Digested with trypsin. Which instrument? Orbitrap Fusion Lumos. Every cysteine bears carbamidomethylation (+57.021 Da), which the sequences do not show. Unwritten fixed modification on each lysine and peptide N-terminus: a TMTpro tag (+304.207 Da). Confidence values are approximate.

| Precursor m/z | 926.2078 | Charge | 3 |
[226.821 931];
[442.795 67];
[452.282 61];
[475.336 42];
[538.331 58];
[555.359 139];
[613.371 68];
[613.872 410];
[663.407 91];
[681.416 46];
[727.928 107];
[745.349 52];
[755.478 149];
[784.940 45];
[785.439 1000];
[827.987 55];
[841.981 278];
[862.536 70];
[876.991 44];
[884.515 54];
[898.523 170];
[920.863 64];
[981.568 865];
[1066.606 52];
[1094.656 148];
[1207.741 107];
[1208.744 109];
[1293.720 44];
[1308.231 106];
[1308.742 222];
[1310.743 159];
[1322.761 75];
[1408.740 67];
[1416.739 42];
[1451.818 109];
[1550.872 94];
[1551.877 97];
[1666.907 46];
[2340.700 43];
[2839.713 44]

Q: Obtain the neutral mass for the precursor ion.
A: M = (m/z − 1.00728) × 3 = 2775.602 Da.

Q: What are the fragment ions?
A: 555.359 is y5+; 755.478 is y7+; 884.515 is y8+; 981.568 is y9+; 1094.656 is y10+; 1207.741 is y11+; 1322.761 is y12+; 1451.818 is y13+; 1550.872 is y14+; 452.282 is b1+; 442.795 is b2++; 613.872 is b5++; 663.407 is b6++; 727.928 is b7++; 785.439 is b8++; 841.981 is b9++; 898.523 is b10++; 538.331 is y5-NH3+; 1551.877 is b8-H2O+; 1208.744 is y11+ 13C

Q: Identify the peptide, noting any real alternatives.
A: FKLNDVEDILPESLPLGIR [99%]

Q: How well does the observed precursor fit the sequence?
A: Since the calculated m/z is 926.2083, the error works out to -0.6 ppm.